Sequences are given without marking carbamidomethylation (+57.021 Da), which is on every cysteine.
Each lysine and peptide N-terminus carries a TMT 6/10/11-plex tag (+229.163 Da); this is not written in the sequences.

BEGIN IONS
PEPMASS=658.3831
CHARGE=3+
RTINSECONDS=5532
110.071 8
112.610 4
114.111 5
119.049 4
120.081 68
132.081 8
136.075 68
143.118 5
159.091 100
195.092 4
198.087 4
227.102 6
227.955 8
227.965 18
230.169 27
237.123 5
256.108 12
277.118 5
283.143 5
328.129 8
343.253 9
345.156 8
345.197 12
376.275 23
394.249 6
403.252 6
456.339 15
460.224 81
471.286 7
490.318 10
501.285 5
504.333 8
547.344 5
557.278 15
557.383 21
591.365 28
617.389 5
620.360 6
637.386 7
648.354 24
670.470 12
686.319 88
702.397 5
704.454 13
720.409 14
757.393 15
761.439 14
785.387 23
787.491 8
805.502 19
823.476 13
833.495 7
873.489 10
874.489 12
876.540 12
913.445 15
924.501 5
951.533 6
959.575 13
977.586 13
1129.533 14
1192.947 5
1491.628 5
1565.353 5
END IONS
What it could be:
* LLTFTATYLESQK | high, 99%
Theoretical neutral mass: 1972.1287 Da
Intensity explained: 36%
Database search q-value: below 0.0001
Neutral mass: 1972.127 Da
Stretches of unproven order: none
Fragment matches:
* 376.275 = y1+
* 504.333 = y2+
* 591.365 = y3+
* 720.409 = y4+
* 833.495 = y5+
* 343.253 = b1+
* 456.339 = b2+
* 557.383 = b3+
* 704.454 = b4+
* 805.502 = b5+
* 876.540 = b6+
* 977.586 = b7+
* 702.397 = y4-H2O+
* 787.491 = b5-H2O+
* 959.575 = b7-H2O+
* 120.081 = imm(F)
* 136.075 = imm(Y)
* 230.169 = whole tag

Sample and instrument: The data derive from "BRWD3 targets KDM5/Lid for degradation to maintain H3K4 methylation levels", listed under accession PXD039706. The sample comes from Drosophila melanogaster. Experimental condition: material: embryos; time: 18-24 h after egg laying; extract: anti-HA immunoprecipitation; mixed conditions: BRWD3-HA IP and Oregon-R control IP, 3 replicates each. The digest was prepared with trypsin. Fragmentation: HCD; instrument: Orbitrap Fusion.